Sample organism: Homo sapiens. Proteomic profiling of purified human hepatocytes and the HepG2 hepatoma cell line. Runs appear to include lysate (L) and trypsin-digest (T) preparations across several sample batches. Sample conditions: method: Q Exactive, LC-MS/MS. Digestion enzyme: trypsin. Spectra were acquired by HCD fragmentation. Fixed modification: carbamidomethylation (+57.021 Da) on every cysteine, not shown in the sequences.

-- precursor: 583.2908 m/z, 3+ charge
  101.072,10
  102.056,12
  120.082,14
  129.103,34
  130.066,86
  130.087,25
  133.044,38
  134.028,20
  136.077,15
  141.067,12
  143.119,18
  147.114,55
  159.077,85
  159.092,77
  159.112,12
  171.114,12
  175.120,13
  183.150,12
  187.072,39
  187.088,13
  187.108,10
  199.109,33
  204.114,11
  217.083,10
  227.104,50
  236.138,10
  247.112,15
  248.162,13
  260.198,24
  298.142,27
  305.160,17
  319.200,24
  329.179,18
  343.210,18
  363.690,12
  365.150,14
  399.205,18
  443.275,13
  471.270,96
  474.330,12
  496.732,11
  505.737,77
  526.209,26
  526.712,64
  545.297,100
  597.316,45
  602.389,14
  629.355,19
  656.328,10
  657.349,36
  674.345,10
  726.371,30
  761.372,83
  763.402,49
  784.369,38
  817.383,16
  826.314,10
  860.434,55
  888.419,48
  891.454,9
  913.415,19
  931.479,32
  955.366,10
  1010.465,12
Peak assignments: y1 147.114 | y2 248.162 | y3 319.200 | y5 545.297 | y6 674.345 | y7 761.372 | y8 860.434 | y9 931.479 | b3 343.210 | b4 471.270 | b4^2 236.138 | b5 657.349 | b5^2 329.179 | b6 817.383 | b7 888.419 | y1-H2O 129.103 | y1-NH3 130.087 | y6-H2O 656.328 | a4 443.275 | a5 629.355 | int(PEA) 298.142 | immonium Q 101.072 | immonium E 102.056 | immonium C(cam) 133.044 | immonium W 159.092
Assignment: RSVQWCAVSQ(deam)PEATK (confidence 99%)
Modified residues: deamidation on Q10
Chemical formula: C74H118N22O25S
Cleavages seen: 11 of 14
From protein: Lactotransferrin (LTF, P02788)
Residues: 23-37
Taxon: Homo sapiens
Observed mass: 1746.851 Da